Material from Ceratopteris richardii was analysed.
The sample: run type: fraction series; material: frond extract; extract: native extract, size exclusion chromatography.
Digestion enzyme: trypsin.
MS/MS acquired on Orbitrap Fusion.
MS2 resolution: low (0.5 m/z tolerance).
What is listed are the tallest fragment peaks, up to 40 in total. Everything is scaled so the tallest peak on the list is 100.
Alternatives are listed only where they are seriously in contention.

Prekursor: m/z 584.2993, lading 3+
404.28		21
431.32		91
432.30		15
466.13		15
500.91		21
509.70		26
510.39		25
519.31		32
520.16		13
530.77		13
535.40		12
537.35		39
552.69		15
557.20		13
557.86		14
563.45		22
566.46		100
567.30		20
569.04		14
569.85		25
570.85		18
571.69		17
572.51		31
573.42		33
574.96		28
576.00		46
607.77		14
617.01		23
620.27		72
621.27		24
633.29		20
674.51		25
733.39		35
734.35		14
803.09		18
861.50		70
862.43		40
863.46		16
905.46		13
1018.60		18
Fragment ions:
404.28  y_3
519.31  y_4
620.27  y_5
733.39  y_6
905.46  b_8
1018.60  b_9
509.70  b_9^2+
566.46  b_10^2+
617.01  b_11^2+
674.51  b_12^2+
803.09  b_14^2+
500.91  b_9-18^2+
520.16  y_4 isotope
621.27  y_5 isotope
734.35  y_6 isotope
Ranking:
1. IFHYGSISLITDPC[Carbamidomethyl]K (0.99)
Modifications: carbamidomethylation on C14 | Elemental formula: C80H123N19O23S | Share of listed intensity explained: 41% | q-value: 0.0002 | Organism: Ceratopteris richardii | Measured neutral mass: 1749.876 Da